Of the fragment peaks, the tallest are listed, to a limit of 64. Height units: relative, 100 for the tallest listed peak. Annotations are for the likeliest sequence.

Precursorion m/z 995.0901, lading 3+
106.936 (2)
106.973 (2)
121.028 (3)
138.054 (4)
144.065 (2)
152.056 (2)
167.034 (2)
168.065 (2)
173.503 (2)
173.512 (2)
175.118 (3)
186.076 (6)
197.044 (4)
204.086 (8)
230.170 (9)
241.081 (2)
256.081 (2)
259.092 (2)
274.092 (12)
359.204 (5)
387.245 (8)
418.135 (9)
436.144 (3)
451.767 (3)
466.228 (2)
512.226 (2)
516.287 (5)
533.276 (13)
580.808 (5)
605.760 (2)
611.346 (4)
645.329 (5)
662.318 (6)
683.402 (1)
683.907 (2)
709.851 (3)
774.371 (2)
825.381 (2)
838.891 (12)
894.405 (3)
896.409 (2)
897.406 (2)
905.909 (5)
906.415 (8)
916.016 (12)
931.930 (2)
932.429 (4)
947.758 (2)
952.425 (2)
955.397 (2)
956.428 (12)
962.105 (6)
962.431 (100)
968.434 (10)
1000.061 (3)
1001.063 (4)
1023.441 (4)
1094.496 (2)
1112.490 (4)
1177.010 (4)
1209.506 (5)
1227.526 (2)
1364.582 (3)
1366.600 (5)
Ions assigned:
175.118,y1
230.170,tag ion
241.081,internal EE-H2O
259.092,internal EE
359.204,y3
387.245,y5^2
451.767,y6^2
516.287,y7^2
533.276,b3
580.808,y8^2
645.329,y9^2
662.318,b4
709.851,y10^2
774.371,y11^2
825.381,b5
838.891,y12^2
894.405,b6-H3PO4
896.409,y13^2
931.930,y14^2
932.429,y14^2 13C
962.431,precursor-H3PO4^3
1023.441,b7-H3PO4
1112.490,y17-H3PO4^2
1177.010,y18-H3PO4^2
1209.506,b9-H3PO4
Top hit: (tmt)-STDEYS(ph)EADEEEEEEEGK(tmt)PSR
Match confidence: confident
Mods: a TMT 6/10/11-plex tag on the N-terminus, phosphorylation on S6 and a TMT 6/10/11-plex tag on K18
Molecular formula: C113[13C]8H186N27[15N]2O56P
Calculated mass: 2982.2545 Da
Precursor error: -2.0 ppm
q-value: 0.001

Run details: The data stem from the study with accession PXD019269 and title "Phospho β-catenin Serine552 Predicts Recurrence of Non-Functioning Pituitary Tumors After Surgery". Taxon: Homo sapiens. Recorded for this sample: material: pituitary tumour tissue; clinical group: non-functioning pituitary tumour; extract: TiO2 phosphopeptide enrichment; tmt channels: non-invasive/non-recurrent (126), invasive (127, 129), recurrent (130); fraction: bRPLC fraction 9. Proteolysis: trypsin. The peptide ions were fragmented by HCD; the mass spectrometer was LTQ Orbitrap.